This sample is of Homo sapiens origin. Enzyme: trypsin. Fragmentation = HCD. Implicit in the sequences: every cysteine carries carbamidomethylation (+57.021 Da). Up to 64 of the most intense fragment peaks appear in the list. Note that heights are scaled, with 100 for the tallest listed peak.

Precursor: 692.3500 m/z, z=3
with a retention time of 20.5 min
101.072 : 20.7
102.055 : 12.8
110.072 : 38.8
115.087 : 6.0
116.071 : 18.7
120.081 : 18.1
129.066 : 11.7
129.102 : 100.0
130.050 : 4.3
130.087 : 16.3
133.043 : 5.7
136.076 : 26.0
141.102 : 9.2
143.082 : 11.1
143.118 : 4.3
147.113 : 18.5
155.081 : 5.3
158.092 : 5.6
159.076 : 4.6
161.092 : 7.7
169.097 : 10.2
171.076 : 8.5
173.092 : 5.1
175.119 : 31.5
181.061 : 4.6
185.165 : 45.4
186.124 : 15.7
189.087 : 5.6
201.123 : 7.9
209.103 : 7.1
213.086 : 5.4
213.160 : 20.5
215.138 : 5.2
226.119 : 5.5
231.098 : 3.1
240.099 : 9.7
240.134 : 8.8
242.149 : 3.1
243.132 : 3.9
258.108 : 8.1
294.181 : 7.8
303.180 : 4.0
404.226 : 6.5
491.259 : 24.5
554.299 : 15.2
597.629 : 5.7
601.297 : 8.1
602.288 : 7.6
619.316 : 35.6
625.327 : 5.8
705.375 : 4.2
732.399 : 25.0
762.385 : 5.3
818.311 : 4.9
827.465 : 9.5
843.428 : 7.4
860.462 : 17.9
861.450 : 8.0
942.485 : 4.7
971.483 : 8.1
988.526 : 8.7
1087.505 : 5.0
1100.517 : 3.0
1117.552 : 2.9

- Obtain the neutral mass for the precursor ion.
  M = (m/z − 1.00728) × 3 = 2074.028 Da.

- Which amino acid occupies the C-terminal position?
  Arginine, symbol R.

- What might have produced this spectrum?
  (+43.01)-VLEEKMNAEQQLQSTQR (high)

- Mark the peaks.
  [(101.07, "imm(Q)"), (102.06, "imm(E)"), (115.09, "a1"), (143.08, "b1"), (158.09, "y1-NH3"), (175.12, "y1"), (303.18, "y2"), (404.23, "y3"), (491.26, "y4"), (601.30, "y5-H2O"), (602.29, "y5-NH3"), (619.32, "y5"), (625.33, "b5-NH3"), (732.40, "y6"), (843.43, "y7-NH3"), (860.46, "y7"), (971.48, "y8-NH3"), (988.53, "y8"), (1087.51, "b9"), (1100.52, "y9-NH3"), (1117.55, "y9")]

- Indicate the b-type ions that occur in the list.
  b1 and b9.

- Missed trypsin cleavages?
  No cut occurred after K5, so the count is 1.

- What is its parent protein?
  TRAF3-interacting JNK-activating modulator (TRAF3IP3, Q9Y228), residues 290 to 306.

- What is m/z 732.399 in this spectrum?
  The signal at m/z 732.399 corresponds to y6, namely the last 6 residues (LQSTQR), charge 1+.